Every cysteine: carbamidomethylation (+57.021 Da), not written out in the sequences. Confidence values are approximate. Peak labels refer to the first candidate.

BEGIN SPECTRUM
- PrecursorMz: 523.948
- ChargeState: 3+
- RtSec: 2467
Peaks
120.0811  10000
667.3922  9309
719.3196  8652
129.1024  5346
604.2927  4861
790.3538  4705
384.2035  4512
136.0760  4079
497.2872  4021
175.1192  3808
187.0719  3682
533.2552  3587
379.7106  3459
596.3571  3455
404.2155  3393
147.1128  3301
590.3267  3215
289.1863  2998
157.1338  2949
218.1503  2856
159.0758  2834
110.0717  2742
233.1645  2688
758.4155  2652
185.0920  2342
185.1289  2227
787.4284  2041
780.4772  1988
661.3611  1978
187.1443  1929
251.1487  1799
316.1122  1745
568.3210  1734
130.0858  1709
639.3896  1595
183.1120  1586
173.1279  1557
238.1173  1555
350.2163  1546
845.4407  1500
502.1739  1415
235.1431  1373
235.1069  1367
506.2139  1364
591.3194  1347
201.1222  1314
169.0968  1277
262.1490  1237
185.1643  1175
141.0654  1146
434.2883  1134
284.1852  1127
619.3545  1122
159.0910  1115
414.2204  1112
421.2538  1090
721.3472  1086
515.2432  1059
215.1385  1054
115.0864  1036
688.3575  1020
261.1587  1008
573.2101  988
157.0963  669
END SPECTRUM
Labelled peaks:
- 110.0717: immonium H
- 120.0811: immonium F
- 129.1024: y1-H2O
- 130.0858: y1-NH3
- 147.1128: y1
- 157.1338: internal-AL-CO
- 159.0758: internal-AD-CO
- 185.1289: internal-AL
- 187.0719: internal-AD
- 201.1222: y2-NH3
- 218.1503: y2
- 251.1487: internal-HL
- 289.1863: y3
- 316.1122: internal-DAE
- 350.2163: internal-VHL
- 384.2035: b3
- 404.2155: y4
- 421.2538: internal-HLVA
- 497.2872: b4
- 515.2432: y5-H2O
- 533.2552: y5
- 596.3571: b5
- 604.2927: y6
- 667.3922: b6
- 719.3196: y7
- 780.4772: b7
- 790.3538: y8
Best match: FVHLVALADAEDAAK (high)
Modifications: none; Monoisotopic mass: 1568.8199 Da; Bonds covered: 12 of 14; Organism: Myxococcus xanthus; Observed mass: 1568.822 Da

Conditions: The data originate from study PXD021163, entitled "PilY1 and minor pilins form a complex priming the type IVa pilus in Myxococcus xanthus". The sample derives from Myxococcus xanthus DK 1622. Digested with trypsin. Spectrometer: Q Exactive.